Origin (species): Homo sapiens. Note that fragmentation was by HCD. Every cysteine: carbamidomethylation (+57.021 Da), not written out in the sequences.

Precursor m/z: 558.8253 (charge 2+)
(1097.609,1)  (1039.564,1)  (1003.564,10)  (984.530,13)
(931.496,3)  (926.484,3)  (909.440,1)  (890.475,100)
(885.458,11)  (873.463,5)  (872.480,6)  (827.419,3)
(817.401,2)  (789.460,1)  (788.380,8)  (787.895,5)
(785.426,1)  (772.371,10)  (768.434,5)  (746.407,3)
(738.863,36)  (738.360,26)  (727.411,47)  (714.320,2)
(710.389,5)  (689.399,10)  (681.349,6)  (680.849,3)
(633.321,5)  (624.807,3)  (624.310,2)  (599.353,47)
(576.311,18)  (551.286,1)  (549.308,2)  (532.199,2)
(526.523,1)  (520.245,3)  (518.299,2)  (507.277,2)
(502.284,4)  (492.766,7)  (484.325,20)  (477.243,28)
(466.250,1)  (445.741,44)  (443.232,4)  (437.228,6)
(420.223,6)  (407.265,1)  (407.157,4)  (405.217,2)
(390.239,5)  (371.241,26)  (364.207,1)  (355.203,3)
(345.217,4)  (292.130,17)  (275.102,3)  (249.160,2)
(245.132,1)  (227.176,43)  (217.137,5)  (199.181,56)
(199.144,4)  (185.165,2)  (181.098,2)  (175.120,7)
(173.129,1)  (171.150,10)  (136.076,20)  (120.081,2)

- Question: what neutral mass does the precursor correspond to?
  With 1.00728 as the proton mass, (m/z − 1.00728) × 2 = 1115.636 Da.

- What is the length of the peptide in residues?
  Its length is 9 residues.

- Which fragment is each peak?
  - y(1), 175.120
- y(3), 371.241
- y(4), 484.325
- y(5), 599.353
- y(6), 727.411
- y(6)^2, 364.207
- y(7), 890.475
- y(7)^2, 445.741
- y(8), 1003.564
- y(8)^2, 502.284
- b(2), 227.176
- b(3), 390.239
- b(4), 518.299
- b(5), 633.321
- b(6), 746.407
- y(6)-NH3, 710.389
- y(6)-H2O^2, 355.203
- y(7)-NH3^2, 437.228
- a(2), 199.181
- int(YQ), 292.130
- int(LYQ), 405.217
- int(YQD), 407.157
- int(LYQD), 520.245
- Imm-Y, 136.076

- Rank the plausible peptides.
  - LLYQDLPVR (0.99)

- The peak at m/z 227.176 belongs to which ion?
  The peak at m/z 227.176 belongs to b(2), i.e. the first 2 residues (LL), charge 1+.